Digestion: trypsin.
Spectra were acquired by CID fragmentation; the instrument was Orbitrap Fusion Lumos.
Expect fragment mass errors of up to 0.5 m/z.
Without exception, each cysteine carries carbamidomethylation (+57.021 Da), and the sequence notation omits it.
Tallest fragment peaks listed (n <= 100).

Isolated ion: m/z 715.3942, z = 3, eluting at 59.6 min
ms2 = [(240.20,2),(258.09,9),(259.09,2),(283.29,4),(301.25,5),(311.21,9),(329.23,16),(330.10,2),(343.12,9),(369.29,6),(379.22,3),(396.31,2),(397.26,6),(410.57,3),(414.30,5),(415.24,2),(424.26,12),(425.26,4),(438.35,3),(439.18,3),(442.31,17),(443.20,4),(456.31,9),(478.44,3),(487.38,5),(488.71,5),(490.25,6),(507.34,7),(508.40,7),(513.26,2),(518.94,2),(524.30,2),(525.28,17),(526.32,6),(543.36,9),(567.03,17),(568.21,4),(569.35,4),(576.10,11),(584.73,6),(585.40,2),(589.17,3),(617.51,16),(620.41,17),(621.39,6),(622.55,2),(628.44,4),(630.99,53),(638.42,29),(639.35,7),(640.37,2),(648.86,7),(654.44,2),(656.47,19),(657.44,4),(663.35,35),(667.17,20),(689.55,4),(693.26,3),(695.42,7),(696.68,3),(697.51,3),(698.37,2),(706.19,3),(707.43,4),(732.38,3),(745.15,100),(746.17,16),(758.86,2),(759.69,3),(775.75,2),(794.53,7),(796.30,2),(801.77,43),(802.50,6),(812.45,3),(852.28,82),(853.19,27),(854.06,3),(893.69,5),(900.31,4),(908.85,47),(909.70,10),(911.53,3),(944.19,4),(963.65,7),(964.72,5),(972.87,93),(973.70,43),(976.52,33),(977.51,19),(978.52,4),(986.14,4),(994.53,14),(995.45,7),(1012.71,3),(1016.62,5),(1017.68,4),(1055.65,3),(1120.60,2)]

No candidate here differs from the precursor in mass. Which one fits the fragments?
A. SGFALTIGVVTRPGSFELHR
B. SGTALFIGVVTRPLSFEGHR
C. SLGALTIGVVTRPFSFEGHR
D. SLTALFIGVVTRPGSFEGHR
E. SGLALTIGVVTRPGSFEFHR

The answer is C.

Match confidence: 0.99
Fragment matches:
* 258.09 = b3
* 311.21 = b4-H2O
* 329.23 = b4
* 369.29 = y3
* 424.26 = b5-H2O
* 425.26 = b5-H2O isotope
* 442.31 = b5
* 443.20 = b5 isotope
* 456.31 = b10 2+
* 525.28 = b6-H2O
* 526.32 = b6-H2O isotope
* 543.36 = b6
* 567.03 = y9 2+
* 576.10 = b12-H2O 2+
* 617.51 = y10 2+
* 638.42 = b7-H2O
* 639.35 = b7-H2O isotope
* 656.47 = b7
* 657.44 = b7 isotope
* 667.17 = y11 2+
* 732.38 = y6
* 745.15 = y13 2+
* 801.77 = y14 2+
* 812.45 = b9
* 852.28 = y15 2+
* 908.85 = y16 2+
* 911.53 = b10
* 972.87 = y18 2+
* 976.52 = y8
* 977.51 = y8 isotope
* 1012.71 = b11